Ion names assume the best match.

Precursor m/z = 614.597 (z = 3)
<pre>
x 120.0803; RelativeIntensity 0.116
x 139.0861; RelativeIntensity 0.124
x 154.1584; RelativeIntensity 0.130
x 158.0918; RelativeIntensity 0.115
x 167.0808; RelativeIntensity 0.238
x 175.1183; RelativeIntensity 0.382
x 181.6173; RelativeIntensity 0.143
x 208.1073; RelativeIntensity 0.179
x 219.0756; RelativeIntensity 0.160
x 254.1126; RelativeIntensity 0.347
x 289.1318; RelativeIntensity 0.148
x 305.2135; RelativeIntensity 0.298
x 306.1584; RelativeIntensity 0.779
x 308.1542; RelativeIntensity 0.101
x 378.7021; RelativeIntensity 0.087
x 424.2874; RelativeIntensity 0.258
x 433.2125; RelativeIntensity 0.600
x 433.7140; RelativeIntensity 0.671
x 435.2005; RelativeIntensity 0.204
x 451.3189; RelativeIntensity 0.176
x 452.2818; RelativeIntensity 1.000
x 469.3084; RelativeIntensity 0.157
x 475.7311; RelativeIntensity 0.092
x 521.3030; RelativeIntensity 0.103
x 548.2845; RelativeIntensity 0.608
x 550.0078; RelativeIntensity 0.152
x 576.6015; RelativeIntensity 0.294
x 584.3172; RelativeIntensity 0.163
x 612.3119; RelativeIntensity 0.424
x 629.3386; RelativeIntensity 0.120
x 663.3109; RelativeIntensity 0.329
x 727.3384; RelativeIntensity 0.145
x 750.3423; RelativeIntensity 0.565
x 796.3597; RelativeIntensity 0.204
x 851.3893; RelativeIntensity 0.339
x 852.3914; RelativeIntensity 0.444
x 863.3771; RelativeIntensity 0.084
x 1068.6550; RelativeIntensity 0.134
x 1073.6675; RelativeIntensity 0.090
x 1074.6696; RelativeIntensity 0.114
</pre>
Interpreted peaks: 175.12 = y1+ +R; 306.16 = y2+ +M; 435.20 = y3+ +E; 548.28 = y4+ +L; 663.31 = y5+ +D; 750.34 = y6+ +S; 851.39 = y7+ +T; 452.28 = b1+ +(+304.21)-F; 612.31 = b2+ +C(+57.02); 727.34 = b3+ +D; 158.09 = y1-NH3+; 289.13 = y2-NH3+; 796.36 = b4-H3PO4+; 424.29 = a1+; 584.32 = a2+; 120.08 = immonium F; 305.21 = intact tag
Suggested sequence: (+304.21)-FC(+57.02)DS(+79.97)PTSDLEMR
How sure: 99%
PTMs: a TMTpro tag on the N-terminus, carbamidomethylation on C2 and phosphorylation on S4 | Molecular formula: C67[13C]7H118N17[15N]2O29PS2 | Calculated mass: 1840.7697 Da | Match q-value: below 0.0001 | Protein match: Zinc finger protein 609 (ZNF609, O15014) | Protein positions: 355-366 | Order not shown by the fragments: S4-P5

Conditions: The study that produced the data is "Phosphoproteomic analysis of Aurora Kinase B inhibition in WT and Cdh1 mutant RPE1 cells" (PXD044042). The origin of the sample is Homo sapiens. Sample details: strain: RPE1; material: cells; tmt mix: wild type and Cdh1 mutant, barasertib and untreated. Enzyme used for proteolysis: trypsin. Instrument used: Orbitrap Eclipse. Fragmentation used: HCD.